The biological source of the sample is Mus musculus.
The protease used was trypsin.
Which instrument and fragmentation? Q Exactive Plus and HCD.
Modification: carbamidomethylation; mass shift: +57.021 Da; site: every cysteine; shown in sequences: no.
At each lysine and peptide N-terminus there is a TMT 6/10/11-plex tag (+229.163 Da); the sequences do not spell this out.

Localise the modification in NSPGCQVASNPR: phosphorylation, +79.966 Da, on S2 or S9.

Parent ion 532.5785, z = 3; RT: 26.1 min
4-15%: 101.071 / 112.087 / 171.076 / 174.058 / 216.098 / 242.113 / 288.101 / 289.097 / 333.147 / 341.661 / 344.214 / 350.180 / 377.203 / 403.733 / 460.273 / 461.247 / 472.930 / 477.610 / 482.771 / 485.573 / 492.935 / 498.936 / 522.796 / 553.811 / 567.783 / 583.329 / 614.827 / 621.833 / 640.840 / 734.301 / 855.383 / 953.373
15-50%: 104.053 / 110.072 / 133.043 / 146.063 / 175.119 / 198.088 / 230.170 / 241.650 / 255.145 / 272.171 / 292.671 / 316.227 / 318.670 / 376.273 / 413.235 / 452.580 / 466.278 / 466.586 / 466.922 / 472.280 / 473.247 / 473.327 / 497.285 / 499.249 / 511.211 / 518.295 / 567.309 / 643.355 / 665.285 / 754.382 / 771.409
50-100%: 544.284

Localized to S2: NS(+79.97)PGCQVASNPR. Checked against y4 at 473.247, y5 at 544.284 and y6 at 643.355: S2 fits, no fit for S9.

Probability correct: 99%
Ions assigned:
imm Q 101.071
imm R-NH3 112.087
imm C(cam) 133.043
y1 175.119
tag ion 230.170
y2-NH3 255.145
y2 272.171
b1 344.214
y7-H2O^2 377.203
b2-H3PO4 413.235
y4 473.247
b2 511.211
y5 544.284
b4-H3PO4 567.309
y6 643.355
b4 665.285
y7-NH3 754.382
y7 771.409
b6 953.373